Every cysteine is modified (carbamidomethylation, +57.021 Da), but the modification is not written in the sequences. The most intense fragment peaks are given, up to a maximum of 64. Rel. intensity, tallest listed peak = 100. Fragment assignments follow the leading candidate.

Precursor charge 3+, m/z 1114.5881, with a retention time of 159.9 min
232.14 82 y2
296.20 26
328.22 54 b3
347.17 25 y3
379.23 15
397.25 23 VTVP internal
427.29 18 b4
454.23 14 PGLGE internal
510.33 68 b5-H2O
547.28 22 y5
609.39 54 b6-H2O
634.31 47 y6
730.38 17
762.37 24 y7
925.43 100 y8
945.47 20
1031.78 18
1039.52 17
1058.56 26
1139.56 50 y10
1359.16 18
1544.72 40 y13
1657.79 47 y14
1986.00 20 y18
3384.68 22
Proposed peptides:
1) TLLVTVPGLGEYISGAILFEETLYQSTVDGR | probable, 90%
PTMs: none
Explained intensity: 79%
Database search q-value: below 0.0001
Precursor neutral mass: 3340.742 Da
Order taken from the database: T1-L3, T5-I13, S14-I17, F19-E21, T22-L23, T27-V28, G30-R31

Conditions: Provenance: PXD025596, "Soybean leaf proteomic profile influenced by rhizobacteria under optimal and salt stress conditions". The sample analysed here came from Glycine max. Sample conditions: material: leaf; setting: growth chamber, vermiculite; time: 28 days after planting. Proteins were digested with trypsin. These spectra were measured on Q Exactive HF.